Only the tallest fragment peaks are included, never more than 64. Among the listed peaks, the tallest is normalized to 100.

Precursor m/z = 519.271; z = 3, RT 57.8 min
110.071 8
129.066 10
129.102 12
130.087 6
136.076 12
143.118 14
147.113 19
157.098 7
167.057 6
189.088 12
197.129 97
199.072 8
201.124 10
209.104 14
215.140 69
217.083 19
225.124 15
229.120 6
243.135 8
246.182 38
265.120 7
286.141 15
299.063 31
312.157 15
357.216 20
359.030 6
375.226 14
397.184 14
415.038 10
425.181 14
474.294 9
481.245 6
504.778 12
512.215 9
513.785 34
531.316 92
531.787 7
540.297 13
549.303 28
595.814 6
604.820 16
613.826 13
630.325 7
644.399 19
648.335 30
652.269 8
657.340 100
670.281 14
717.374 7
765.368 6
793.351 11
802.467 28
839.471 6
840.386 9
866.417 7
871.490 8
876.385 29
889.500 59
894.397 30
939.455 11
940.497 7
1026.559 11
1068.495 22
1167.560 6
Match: EISEAHSGTIGVEVK
Est. probability: 0.99
Monoisotopic mass: 1554.7890 Da
Cleavages seen: 12 of 14
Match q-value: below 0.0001
Protein match: Intermediate filament protein ifb-2 (ifb-2, Q19286)
Residues: 99-113
Neutral mass: 1554.791 Da
Peak labels: 110.071 (immonium H) | 129.102 (y(1)-H2O) | 130.087 (y(1)-NH3) | 147.113 (y(1)) | 157.098 (internal-GV) | 189.088 (internal-SE-CO) | 199.072 (internal-SE-H2O) | 201.124 (internal-IS) | 209.104 (internal-AH) | 215.140 (a(2)) | 217.083 (internal-SE) | 225.124 (b(2)-H2O) | 229.120 (internal-VE) | 243.135 (b(2)) | 246.182 (y(2)) | 286.141 (internal-GVE) | 312.157 (b(3)-H2O) | 357.216 (y(3)-H2O) | 375.226 (y(3)) | 425.181 (internal-SEAH) | 474.294 (y(4)) | 504.778 (y(10)-H2O²⁺) | 513.785 (y(10)²⁺) | 531.316 (y(5)) | 540.297 (y(11)-H2O²⁺) | 549.303 (y(11)²⁺) | 604.820 (y(12)-H2O²⁺) | 613.826 (y(12)²⁺) | 644.399 (y(6)) | 648.335 (y(13)-H2O²⁺) | 657.340 (y(13)²⁺) | 793.351 (b(8)-H2O) | 802.467 (y(8)) | 871.490 (y(9)-H2O) | 889.500 (y(9)) | 894.397 (b(9)-H2O) | 1026.559 (y(10))

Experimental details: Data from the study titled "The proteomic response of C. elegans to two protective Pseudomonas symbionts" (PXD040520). The material is from Caenorhabditis elegans. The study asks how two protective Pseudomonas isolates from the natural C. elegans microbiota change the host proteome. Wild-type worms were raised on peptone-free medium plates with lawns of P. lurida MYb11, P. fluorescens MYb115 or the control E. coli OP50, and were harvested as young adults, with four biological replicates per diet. The peptides result from digestion with trypsin. The instrument was Orbitrap Fusion Lumos, and the fragmentation method was HCD.